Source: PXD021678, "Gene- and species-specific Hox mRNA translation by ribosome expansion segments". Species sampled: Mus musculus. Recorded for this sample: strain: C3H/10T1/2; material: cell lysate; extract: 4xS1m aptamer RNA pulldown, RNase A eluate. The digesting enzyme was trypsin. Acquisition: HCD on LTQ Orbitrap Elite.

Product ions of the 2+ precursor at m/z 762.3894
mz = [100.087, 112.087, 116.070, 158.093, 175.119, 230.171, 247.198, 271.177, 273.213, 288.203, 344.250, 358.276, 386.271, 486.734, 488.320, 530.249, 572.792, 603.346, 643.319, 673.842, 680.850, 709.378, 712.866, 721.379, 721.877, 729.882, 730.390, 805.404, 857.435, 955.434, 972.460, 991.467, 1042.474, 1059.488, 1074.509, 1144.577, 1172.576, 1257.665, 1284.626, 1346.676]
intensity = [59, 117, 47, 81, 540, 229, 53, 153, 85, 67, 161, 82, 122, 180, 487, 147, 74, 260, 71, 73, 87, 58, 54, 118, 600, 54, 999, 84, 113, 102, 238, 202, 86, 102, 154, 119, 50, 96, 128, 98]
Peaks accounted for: 175.119 y(1) +R, 288.203 y(2) +L, 488.320 y(4) +SI, 603.346 y(5) +D, 805.404 y(7) +SD, 991.467 y(9) +GE, 386.271 b(1) +(tmt)-R, 158.093 y(1)-NH3, 271.177 y(2)-NH3, 1074.509 y(10)-CH4SO, 857.435 b(6)-CH4SO, 972.460 b(7)-CH4SO, 1059.488 b(8)-CH4SO, 1172.576 b(9)-CH4SO, 358.276 a(1), 730.390 precursor-CH4SO++, 112.087 R-NH3 immonium, 230.171 intact tag
Peptide call: (tmt)-RM(ox)GESDDSILR
Chance of being right: 99%
Runners-up: nothing close
Modified residues: a TMT 6/10/11-plex tag on the N-terminus and oxidation on M2; Theoretical neutral mass: 1522.7612 Da; Mass error: +2.0 ppm; Share of listed intensity explained: 62%; Bond coverage: 7 of 10; Order taken from the database: G3-E4, S5-D6, S8-I9